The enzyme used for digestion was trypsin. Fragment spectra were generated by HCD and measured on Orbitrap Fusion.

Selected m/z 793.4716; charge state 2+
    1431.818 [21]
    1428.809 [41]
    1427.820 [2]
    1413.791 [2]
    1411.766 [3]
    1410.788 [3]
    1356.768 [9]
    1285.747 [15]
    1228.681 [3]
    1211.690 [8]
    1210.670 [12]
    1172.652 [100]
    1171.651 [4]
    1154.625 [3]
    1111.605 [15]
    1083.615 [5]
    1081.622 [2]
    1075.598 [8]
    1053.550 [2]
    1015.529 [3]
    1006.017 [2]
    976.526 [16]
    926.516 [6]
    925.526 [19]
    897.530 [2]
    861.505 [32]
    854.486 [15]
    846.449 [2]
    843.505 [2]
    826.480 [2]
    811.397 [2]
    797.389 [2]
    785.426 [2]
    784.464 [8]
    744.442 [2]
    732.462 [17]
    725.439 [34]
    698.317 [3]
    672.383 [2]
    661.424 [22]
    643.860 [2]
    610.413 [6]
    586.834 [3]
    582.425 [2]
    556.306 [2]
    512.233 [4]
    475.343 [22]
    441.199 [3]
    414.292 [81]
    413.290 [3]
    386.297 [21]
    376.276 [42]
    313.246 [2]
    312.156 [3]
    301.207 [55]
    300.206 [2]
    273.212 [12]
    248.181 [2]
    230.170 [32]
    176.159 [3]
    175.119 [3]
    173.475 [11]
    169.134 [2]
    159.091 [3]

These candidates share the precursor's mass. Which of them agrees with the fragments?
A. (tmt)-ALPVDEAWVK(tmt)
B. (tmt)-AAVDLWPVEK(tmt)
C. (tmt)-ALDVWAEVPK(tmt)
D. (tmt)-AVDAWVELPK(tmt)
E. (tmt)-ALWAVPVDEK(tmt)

(tmt)-ALPVDEAWVK(tmt), labeled A. Matched b and y ion counts: 18 for A, 5 for B, 7 for C, 4 for D and 8 for E.

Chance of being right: 0.99
Peak annotations:
159.091	immonium W
230.170	tag ion
273.212	a1
301.207	b1
312.156	internal PVD
376.276	y1
386.297	a2
414.292	b2
441.199	internal PVDE
475.343	y2
512.233	internal PVDEA
586.834	y8^2+
610.413	b4
661.424	y3
698.317	internal PVDEAW
725.439	b5
732.462	y4
784.464	parent-18^2+
854.486	b6
861.505	y5
897.530	a7
925.526	b7
976.526	y6
1075.598	y7
1111.605	b8
1172.652	y8
1210.670	b9
1285.747	y9